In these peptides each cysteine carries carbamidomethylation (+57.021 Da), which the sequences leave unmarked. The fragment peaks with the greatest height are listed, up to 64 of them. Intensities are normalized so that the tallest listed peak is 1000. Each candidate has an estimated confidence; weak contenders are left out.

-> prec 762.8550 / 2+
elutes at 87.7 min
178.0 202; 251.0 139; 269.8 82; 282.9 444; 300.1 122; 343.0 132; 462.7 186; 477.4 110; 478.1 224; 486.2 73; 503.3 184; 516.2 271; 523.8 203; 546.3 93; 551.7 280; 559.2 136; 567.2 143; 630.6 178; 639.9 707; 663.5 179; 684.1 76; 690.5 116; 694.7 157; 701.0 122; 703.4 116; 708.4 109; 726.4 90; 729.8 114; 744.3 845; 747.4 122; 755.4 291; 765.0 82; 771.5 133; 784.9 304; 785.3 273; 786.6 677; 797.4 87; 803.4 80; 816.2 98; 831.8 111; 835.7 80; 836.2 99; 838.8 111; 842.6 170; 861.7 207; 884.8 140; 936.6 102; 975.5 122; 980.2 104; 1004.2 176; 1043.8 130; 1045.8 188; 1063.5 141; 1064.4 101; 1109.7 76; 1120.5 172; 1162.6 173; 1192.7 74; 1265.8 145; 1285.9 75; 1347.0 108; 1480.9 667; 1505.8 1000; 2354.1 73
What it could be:
#1 FVTGGPMGDCGLTGR, 99%
PTMs: only the fixed ones; Elemental formula: C63H101N19O21S2; Explained intensity: 17%; Cleavages seen: 9 of 14; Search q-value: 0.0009; Protein match: S-adenosylmethionine synthase (metK1, A0A975GF82); Location: 235-249
Peak identities: y5-NH3 (486.2); y5 (503.3); b6 (559.2); y13(2+) (639.9); y6 (663.5); b7 (690.5); b8 (747.4); y8 (835.7); y10 (1063.5); y10 M+1 (1064.4); y11 (1120.5); b12 (1192.7)

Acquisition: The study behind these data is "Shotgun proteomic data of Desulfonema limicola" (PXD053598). The sample was taken from Desulfonema limicola str. Jadebusen. Sample details: strain: Jadebusen; material: cells; extract: whole-cell urea/thiourea lysate, tryptic in-solution digest (shotgun). Digestion was done with trypsin. The measurements were made on Bruker Daltonics amaZon series. Fragment masses are of low resolution, good to about 0.5 m/z.